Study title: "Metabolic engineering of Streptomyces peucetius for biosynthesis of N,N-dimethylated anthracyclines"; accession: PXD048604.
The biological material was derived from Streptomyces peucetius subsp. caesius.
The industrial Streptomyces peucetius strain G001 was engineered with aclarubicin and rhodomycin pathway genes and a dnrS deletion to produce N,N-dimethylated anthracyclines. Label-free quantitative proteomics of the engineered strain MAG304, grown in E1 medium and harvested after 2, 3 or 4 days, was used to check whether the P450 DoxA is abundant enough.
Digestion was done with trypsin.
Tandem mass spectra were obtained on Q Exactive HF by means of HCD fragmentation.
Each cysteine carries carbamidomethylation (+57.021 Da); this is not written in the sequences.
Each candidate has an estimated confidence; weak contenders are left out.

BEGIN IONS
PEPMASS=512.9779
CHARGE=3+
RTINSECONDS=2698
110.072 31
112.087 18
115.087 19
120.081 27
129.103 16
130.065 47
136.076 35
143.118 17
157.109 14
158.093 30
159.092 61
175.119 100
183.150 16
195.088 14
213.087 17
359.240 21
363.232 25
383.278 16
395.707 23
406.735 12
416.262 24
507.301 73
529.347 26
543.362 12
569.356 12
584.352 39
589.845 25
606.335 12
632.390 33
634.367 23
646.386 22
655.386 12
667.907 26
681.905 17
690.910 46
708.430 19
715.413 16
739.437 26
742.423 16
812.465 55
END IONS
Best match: RLLWRPGELGLAR
Match probability: 0.99
PTMs: none
Molecular formula: C70H117N23O16
Error: +4.6 ppm
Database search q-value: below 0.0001
Protein's organism: Streptomyces peucetius
Precursor neutral mass: 1535.912 Da
Assigned peaks: 175.119 is y1 | 359.240 is y3 | 416.262 is y4 | 529.347 is y5 | 715.413 is y7 | 812.465 is y8 | 406.735 is y8²⁺ | 634.367 is y11²⁺ | 690.910 is y12²⁺ | 383.278 is b3 | 569.356 is b4 | 363.232 is b5²⁺ | 589.845 is b10²⁺ | 646.386 is b11²⁺ | 681.905 is b12²⁺ | 157.109 is y1-H2O | 158.093 is y1-NH3 | 708.430 is b5-NH3 | 507.301 is p-NH3³⁺ | 112.087 is R-NH3 immonium | 159.092 is W immonium
Another precursor seems to contribute: GHLGGLAWSAPQAIR, charge 3, m/z 511.95; its peaks: 195.088 is b2 | 584.352 is y5 | 606.335 is b7 | 655.386 is y6 | 742.423 is y7